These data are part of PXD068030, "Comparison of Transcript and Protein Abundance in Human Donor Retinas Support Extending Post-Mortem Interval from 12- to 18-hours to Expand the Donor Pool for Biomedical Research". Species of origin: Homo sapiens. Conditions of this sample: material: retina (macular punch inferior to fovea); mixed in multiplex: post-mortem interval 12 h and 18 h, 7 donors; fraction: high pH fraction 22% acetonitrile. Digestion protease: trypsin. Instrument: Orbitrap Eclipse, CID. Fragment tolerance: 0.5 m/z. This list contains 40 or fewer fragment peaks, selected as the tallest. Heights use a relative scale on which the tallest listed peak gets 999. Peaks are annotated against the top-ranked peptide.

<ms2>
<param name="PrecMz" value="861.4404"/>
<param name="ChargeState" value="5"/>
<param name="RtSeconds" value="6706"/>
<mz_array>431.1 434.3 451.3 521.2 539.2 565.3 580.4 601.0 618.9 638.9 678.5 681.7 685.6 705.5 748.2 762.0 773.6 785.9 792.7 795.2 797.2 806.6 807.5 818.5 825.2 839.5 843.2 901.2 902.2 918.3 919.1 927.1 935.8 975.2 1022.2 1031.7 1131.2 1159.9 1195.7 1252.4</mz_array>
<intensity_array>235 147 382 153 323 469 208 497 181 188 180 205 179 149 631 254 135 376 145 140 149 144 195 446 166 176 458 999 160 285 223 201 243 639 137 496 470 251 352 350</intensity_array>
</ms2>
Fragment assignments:
mz,ion
451.3,y1
565.3,y2
678.5,y3
807.5,y4
795.2,y8 2+
901.2,y10 2+
1022.2,y12 2+
748.2,y14 3+
785.9,y15 3+
434.3,b1
762.0,b9 2+
975.2,b13 2+
1031.7,b14 2+
1131.2,b16 2+
1195.7,b17 2+
1252.4,b18 2+
818.5,b10 2+ or a4
Match: [+304.2071]-EPWEC[+57.0215]EEEELAEILQAELPDADK[+304.2071]YEINK[+304.2071] (prob. 0.90)
Theoretical neutral mass: 4302.1711 Da
Mass error: -1.3 ppm
Share of listed intensity explained: 57%
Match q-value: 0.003
Taxon: Homo sapiens
Neutral mass: 4302.166 Da
Order taken from the database: P2-E9, L10-I13, Q15-A16, P19-D20, A21-Y24